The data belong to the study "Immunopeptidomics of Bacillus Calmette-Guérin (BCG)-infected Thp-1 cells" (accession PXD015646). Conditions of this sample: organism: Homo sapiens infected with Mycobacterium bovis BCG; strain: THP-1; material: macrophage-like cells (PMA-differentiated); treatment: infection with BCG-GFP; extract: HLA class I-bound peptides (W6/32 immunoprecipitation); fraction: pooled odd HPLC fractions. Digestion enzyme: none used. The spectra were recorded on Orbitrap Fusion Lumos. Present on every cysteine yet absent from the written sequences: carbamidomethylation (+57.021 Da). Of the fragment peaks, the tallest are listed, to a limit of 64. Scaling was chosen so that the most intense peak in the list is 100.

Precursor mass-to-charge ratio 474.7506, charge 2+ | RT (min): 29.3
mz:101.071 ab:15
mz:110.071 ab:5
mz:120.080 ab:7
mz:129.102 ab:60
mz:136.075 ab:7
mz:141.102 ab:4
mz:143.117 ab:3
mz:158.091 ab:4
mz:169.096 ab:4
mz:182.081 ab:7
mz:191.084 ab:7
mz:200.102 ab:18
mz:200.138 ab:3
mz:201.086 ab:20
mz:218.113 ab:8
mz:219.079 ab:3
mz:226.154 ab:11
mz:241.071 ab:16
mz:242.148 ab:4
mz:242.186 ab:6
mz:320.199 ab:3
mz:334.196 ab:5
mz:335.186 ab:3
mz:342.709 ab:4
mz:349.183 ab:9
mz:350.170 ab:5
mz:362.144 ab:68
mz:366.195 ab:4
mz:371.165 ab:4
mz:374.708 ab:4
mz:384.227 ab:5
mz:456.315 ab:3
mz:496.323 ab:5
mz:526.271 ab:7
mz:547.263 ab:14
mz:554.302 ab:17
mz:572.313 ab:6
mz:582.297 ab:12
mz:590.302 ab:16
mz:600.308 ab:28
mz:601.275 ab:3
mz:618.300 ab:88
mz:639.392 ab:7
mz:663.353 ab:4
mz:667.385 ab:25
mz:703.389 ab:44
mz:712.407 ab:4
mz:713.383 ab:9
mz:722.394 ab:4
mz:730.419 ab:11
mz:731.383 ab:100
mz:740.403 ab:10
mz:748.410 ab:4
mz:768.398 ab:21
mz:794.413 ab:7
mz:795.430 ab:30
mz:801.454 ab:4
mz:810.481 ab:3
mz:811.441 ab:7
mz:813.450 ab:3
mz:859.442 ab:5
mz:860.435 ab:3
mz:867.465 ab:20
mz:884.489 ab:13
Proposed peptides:
* M(+15.99)ATRAALQA 99%
Chemical formula: C38H69N13O13S
Calculated mass: 947.4859 Da
Error: +0.8 ppm
Matched intensity: 47%
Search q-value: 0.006
From protein: Transforming protein RhoA (RHOA, P61586)
Position in protein: 173-181
Neutral mass: 947.487 Da
Stretches of unproven order: T3-A5
Marked peaks: imm Q 101.07, a2 191.08, y2-H2O 200.10, y2-NH3 201.09, y2 218.11, b2 219.08, b7++ 366.20, b5 547.26, b6-CH4SO 554.30, a6 590.30, b6-NH3 601.28, b6 618.30, b7-CH4SO 667.39, a7 703.39, y7-H2O 712.41, y7 730.42, b7 731.38, y8 801.45, b8 859.44